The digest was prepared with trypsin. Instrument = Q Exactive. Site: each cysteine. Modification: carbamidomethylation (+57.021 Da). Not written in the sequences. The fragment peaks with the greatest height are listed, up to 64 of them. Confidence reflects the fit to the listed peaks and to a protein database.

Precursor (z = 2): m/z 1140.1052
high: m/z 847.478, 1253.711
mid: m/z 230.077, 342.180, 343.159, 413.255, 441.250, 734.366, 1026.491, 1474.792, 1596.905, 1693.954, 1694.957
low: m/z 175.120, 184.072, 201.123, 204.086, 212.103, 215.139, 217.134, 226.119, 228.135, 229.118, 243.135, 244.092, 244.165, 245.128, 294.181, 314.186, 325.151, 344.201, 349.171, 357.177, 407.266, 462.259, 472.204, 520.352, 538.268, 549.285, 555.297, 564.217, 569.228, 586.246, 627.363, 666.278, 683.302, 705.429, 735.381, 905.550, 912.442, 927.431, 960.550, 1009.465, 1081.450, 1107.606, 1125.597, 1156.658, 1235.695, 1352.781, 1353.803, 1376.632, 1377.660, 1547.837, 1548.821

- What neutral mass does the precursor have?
  With 1.00728 as the proton mass, (m/z − 1.00728) × 2 = 2278.196 Da.

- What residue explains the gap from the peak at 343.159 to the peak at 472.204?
  The match is glutamate (E): gap 129.045, residue mass 129.043.

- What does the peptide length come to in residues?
  Residue count: 21.

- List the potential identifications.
  * NDLENPPFVPPVILGQSLSDK, 99%

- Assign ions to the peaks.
  SL internal 201.123, NP internal 212.103, LE-CO internal 215.139, PF-CO internal 217.134, DL internal 229.118, b2 230.077, LE internal 243.135, EN internal 244.092, PF internal 245.128, VPP internal 294.181, b3-H2O 325.151, PPF internal 342.180, b3 343.159, y3 349.171, LEN internal 357.177, PPVI internal 407.266, PPFV internal 441.250, y4 462.259, b4 472.204, PPVIL internal 520.352, y5 549.285, b5-NH3 569.228, b5 586.246, y12++ 627.363, b6-NH3 666.278, b6 683.302, y7 734.366, y16++ 847.478, b8 927.431, y9 960.550, b9-NH3 1009.465, b9 1026.491, y11 1156.658, y12-H2O 1235.695, y12 1253.711, y13 1352.781, y15 1596.905, y16 1693.954, y16 iso1 1694.957

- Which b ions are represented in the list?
  b2, b3, b4, b5, b6, b8 and b9.

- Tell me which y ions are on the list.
  y3, y4, y5, y7, y9, y11, y12, y13, y15 and y16.